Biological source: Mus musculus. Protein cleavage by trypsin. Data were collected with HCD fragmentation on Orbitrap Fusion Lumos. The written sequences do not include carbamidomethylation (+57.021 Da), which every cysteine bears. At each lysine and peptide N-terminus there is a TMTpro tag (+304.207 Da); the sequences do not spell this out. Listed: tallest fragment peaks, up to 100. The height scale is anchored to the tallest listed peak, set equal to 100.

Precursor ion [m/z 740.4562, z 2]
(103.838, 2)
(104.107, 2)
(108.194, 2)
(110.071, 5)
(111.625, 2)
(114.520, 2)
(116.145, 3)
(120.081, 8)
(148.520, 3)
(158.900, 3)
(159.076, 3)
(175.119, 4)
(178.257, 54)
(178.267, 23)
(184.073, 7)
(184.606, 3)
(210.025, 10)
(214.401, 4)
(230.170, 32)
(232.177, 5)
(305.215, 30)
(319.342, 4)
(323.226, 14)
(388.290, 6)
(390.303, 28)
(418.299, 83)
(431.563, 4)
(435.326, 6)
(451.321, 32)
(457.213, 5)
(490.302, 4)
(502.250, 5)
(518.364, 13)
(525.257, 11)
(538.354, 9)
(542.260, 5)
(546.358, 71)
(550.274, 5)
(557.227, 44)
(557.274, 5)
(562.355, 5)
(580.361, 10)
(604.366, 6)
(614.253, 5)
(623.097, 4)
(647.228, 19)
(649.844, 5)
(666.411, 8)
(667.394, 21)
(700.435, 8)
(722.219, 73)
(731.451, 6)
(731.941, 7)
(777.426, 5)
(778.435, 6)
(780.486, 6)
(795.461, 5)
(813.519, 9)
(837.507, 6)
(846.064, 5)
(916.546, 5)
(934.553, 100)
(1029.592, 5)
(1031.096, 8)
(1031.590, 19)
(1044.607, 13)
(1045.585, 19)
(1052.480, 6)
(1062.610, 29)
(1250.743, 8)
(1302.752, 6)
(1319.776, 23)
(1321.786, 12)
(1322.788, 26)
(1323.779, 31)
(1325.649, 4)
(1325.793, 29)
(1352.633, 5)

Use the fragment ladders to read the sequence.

For the precursor at m/z 740.4562 in charge state 2+, the neutral mass is 1478.898 Da.

The y-ion series, read from the C-terminus, with a start of 19.018 (water plus a proton):
y1 451.321: +432.303 = K(+304.21)
y2 580.361: +129.040 = E
y3 667.394: +87.033 = S
y4 780.486: +113.092 = L/I
y5 837.507: +57.021 = G
y6 934.553: +97.046 = P
y7 1062.610: +128.057 = Q
From the end of the y ladder to the whole peptide (MH+): 417.30 = L/I with the terminal +304.21

Reading from the N-terminal end, the b series starts at a proton (1.007):
b1 418.299: +417.292 = L/I with the terminal +304.21
b2 546.358: +128.059 = Q
b4 700.435: +154.077 = perhaps G + P (order unknown)
b5 813.519: +113.084 = L/I
b7 1029.592: +216.073 = perhaps D + T, or E + S (order unknown)
MH+ minus water minus the last b ion: 432.30 = K(+304.21)

The match is the peptide LQPGLSEK. Its calculated mass is 1478.895 Da. The mass differences alone cannot distinguish L from I.

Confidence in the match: confident, 99%
Interpreted peaks: {"y1": 451.321, "y2": 580.361, "y3": 667.394, "y4": 780.486, "y5": 837.507, "y6": 934.553, "y7": 1062.610, "b1": 418.299, "b2": 546.358, "b4": 700.435, "b5": 813.519, "b7": 1029.592, "y2-H2O": 562.355, "y6-H2O": 916.546, "y7-H2O": 1044.607, "y7-NH3": 1045.585, "a1": 390.303, "a2": 518.364, "precursor-H2O 2+": 731.451, "precursor-NH3 2+": 731.941, "intact tag": 305.215}